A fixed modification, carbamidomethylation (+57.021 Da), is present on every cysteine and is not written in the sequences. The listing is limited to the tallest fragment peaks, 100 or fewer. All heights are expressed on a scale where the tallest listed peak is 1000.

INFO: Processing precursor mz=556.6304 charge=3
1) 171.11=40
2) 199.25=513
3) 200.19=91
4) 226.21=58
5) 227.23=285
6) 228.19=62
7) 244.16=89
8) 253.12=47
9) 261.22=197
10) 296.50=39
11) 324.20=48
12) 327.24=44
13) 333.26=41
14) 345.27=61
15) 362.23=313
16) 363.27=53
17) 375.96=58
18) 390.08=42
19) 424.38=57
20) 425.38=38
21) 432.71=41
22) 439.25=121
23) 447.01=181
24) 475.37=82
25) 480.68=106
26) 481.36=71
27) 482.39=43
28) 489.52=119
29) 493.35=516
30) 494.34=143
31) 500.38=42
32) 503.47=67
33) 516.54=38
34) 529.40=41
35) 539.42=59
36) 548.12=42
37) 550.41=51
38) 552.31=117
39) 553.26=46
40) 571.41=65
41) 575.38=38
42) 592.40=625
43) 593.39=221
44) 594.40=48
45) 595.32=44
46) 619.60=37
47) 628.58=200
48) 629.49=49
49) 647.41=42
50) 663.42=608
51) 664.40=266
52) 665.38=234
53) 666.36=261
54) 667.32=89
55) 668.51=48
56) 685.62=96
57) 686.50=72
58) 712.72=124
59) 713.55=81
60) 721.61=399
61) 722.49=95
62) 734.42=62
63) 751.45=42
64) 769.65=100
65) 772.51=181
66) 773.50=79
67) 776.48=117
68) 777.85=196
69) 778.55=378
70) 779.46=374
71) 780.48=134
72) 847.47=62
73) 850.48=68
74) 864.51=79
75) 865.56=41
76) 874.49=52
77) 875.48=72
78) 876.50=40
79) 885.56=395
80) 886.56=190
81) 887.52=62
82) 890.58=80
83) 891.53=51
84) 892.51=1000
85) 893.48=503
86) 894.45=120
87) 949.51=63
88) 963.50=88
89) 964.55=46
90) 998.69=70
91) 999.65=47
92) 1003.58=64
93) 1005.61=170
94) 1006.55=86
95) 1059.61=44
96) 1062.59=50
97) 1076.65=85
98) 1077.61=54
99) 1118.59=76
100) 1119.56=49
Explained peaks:
261.22: y2
362.23: y3
493.35: y4
592.40: y5
663.42: y6
776.48: y7
890.58: y8
1003.58: y9
1118.59: y10
628.58: y11(2+)
721.61: y13(2+)
777.85: y14(2+)
227.23: b2
550.41: b5
333.26: b6(2+)
892.51: b8
447.01: b8(2+)
1005.61: b9
503.47: b9(2+)
1076.65: b10
244.16: y2-NH3
345.27: y3-NH3
575.38: y5-NH3
647.41: b6-H2O
874.49: b8-H2O
199.25: a2
475.37: y4-H2O or y13-H2O(3+)
363.27: y3+i
494.34: y4+i
593.39: y5+i
664.40: y6+i
891.53: y8+i
893.48: b8+i
1006.55: b9+i
1077.61: b10+i
1119.56: y10+i
Top hit: ILADHDLNIAVMTNK
Estimated confidence: high
Calculated monoisotopic mass: 1666.8712 Da | Order taken from the database: A3-D4, N14-K15

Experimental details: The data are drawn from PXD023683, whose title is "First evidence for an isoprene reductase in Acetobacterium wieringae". Recorded for this sample: organism: enrichment culture (Acetobacterium wieringae and Comamonas sp.); material: cells; medium: H2/bicarbonate minimal medium; treatment: isoprene; time: 10 days. The protein sample was treated with trypsin for digestion. For these measurements the instrument was Orbitrap Fusion Lumos and fragmentation was done by HCD. The fragment scans are low resolution (about ±0.5 m/z).